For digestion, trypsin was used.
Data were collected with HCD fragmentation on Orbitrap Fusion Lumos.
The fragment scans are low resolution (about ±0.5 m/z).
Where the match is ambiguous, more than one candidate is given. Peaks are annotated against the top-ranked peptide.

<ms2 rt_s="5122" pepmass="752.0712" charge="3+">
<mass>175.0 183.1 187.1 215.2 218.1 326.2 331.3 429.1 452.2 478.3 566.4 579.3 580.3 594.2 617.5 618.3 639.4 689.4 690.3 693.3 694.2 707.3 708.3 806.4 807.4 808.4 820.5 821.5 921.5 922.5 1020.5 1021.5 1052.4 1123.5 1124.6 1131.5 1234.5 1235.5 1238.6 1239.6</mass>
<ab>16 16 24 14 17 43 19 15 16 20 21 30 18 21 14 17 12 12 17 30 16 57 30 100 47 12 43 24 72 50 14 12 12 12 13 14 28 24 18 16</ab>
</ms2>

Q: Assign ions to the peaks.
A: {"y2": 218.1, "y3": 331.3, "y4": 478.3, "y5": 579.3, "y6": 707.3, "y7": 820.5, "y8": 921.5, "y9": 1020.5, "y10": 1123.5, "y11": 1238.6, "b6": 594.2, "b7": 693.3, "b8": 806.4, "b9 2+": 452.2, "b11": 1131.5, "b11 2+": 566.4, "b12": 1234.5, "b12 2+": 618.3, "y6-H2O": 689.4, "y6-NH3": 690.3, "a5": 429.1, "b7 iso1": 694.2, "y6 iso1": 708.3, "b8 iso1": 807.4, "y7 iso1": 821.5, "y8 iso1": 922.5, "b12 iso1": 1235.5, "y11 iso1": 1239.6}

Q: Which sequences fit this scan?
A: VGADNHVLPLDCVTLQTFLAK (0.99)